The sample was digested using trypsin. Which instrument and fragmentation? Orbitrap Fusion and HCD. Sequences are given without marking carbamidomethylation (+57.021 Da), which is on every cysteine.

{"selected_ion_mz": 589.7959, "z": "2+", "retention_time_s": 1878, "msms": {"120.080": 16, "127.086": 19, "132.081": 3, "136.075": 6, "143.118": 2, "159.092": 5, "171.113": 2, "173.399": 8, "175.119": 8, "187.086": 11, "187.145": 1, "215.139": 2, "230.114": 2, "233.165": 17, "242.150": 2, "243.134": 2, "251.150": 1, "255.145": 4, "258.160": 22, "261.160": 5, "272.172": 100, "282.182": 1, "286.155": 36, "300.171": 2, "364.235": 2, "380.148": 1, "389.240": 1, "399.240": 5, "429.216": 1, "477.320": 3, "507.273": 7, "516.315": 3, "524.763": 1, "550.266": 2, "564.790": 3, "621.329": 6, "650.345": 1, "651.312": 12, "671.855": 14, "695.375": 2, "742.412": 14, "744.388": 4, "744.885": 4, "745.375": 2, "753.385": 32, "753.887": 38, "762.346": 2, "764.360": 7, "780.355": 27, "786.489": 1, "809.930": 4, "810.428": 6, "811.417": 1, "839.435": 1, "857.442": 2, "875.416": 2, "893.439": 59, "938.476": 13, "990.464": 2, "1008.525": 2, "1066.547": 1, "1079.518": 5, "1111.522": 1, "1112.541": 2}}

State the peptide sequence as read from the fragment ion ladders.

Precursor m/z 589.7959, charge 2+, neutral mass 1177.577 Da.

With water plus a proton (19.018) as the starting point, the y ladder from the C-terminus reads:
y1 175.119: +156.101 = R
y2 272.172: +97.053 = P
y4 550.266: +278.094 = a gap consistent with D + Y, or F + M, or M + M(+15.99)
y5 651.312: +101.046 = T
y6 780.355: +129.043 = E
y7 893.439: +113.084 = L/I
y8 1079.518: +186.079 = W
Step from the final y ion to the whole peptide (MH+): 99.07 = V

The b ions, taken from the N-terminus, build up from a proton (1.007):
b2 286.155: +285.148 = a gap consistent with E + R, or V + W
b3 399.240: +113.085 = L/I

These singly charged ions give only part of the sequence: VWLET[278.094 Da]PR. L = Leu or Ile.

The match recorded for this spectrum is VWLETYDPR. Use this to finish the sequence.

278.094: YD, 278.090 by calculation
Calculated mass 1177.577 Da; observed 1177.577 Da.

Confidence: very strong
Fragment ions:
136.075 immonium Y
159.092 immonium W
175.119 y(1)
215.139 internal-LE-CO
243.134 internal-LE
255.145 y(2)-NH3
258.160 a(2)
272.172 y(2)
286.155 b(2)
300.171 internal-WL
380.148 internal-TYD
399.240 b(3)
429.216 internal-WLE
550.266 y(4)
651.312 y(5)
762.346 y(6)-H2O
780.355 y(6)
893.439 y(7)
1079.518 y(8)